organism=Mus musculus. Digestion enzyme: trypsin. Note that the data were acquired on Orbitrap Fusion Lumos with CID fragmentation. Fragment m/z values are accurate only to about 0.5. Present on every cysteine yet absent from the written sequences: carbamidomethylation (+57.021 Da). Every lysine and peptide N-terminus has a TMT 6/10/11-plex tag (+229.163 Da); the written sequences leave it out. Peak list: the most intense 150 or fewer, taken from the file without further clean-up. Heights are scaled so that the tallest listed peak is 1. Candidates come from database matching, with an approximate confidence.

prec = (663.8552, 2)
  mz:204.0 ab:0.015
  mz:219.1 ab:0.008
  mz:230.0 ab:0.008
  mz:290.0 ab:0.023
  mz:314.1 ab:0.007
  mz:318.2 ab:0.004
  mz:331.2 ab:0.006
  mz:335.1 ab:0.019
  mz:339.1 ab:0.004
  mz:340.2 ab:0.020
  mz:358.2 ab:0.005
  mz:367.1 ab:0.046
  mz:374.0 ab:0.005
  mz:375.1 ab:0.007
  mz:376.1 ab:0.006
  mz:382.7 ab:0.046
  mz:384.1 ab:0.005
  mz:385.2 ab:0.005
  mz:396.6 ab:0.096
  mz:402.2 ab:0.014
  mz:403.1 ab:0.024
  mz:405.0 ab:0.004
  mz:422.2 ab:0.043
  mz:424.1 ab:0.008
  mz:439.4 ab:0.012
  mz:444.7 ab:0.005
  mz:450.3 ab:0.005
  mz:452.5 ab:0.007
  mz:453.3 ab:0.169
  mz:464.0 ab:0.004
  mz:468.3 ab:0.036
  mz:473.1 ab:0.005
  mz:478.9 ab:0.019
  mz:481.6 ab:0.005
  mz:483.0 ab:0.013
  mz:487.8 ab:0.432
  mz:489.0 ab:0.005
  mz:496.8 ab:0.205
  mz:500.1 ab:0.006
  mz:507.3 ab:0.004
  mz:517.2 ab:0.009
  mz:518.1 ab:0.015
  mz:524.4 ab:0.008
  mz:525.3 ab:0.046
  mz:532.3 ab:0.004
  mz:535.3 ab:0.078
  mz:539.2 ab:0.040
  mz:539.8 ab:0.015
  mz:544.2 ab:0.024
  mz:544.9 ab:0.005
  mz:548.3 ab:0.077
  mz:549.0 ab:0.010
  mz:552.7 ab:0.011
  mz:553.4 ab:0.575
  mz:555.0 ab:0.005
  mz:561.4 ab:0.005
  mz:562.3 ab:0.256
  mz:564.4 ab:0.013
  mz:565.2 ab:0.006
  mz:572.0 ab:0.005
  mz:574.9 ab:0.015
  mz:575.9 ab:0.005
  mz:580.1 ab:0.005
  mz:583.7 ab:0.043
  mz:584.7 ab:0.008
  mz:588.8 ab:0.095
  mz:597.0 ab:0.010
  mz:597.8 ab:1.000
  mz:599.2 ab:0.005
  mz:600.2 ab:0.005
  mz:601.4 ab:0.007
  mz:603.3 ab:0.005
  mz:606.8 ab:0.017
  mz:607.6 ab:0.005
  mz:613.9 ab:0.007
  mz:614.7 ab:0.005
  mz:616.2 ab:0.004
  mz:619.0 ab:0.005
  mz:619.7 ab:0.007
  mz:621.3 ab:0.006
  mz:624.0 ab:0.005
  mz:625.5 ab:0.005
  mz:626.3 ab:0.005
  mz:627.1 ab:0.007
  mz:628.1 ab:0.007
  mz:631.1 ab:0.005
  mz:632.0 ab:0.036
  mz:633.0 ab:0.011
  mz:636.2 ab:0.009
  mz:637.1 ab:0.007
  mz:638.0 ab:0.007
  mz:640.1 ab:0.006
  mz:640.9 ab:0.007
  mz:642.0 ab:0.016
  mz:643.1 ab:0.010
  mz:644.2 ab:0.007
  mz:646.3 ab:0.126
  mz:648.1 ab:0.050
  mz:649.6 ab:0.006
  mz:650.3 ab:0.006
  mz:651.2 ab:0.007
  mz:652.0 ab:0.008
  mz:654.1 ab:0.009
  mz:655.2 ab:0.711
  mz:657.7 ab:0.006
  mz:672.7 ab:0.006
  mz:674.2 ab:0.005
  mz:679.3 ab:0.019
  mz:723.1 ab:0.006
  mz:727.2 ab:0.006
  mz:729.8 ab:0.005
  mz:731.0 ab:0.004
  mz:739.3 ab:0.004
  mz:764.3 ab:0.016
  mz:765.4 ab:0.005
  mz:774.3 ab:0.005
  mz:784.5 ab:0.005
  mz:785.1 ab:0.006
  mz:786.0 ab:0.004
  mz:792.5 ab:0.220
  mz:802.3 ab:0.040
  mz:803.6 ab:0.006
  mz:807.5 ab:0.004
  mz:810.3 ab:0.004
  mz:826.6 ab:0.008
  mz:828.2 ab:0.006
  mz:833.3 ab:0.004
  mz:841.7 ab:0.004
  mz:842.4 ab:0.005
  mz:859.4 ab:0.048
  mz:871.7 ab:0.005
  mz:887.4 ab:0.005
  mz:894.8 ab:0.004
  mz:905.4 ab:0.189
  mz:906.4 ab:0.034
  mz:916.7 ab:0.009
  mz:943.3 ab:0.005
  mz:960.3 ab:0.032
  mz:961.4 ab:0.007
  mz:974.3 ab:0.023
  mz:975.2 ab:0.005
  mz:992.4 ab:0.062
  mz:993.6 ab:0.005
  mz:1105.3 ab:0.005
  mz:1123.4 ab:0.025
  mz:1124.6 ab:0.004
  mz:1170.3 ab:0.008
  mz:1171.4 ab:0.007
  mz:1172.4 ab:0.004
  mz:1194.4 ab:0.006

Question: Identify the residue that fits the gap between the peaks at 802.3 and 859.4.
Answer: The distance between the peaks is 57.1, which fits the residue mass of glycine (G), 57.0.

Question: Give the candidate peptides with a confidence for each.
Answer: HTGPGILSMAN
Est. probability: 0.99
Competing matches: none found

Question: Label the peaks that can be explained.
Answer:
| m/z | ion |
|---|---|
| 422.2 | y4 |
| 535.3 | y5 |
| 802.3 | y8 |
| 859.4 | y9 |
| 367.1 | b1 |
| 468.3 | b2 |
| 525.3 | b3 |
| 792.5 | b6 |
| 396.6 | b6^2+ |
| 905.4 | b7 |
| 453.3 | b7^2+ |
| 992.4 | b8 |
| 496.8 | b8^2+ |
| 562.3 | b9^2+ |
| 597.8 | b10^2+ |
| 487.8 | b8-18^2+ |
| 553.4 | b9-18^2+ |
| 588.8 | b10-18^2+ |
| 655.2 | prec-18^2+ |
| 906.4 | b7 13C |
| 993.6 | b8 13C |

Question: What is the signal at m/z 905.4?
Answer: For m/z 905.4, the assignment is b7: the first 7 residues (HTGPGIL), charge 1+.

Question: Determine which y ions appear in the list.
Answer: y4, y5, y8 and y9.

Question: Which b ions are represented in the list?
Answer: b1, b2, b3, b6, b7, b8, b9 and b10.

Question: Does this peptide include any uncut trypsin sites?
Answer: Zero missed sites.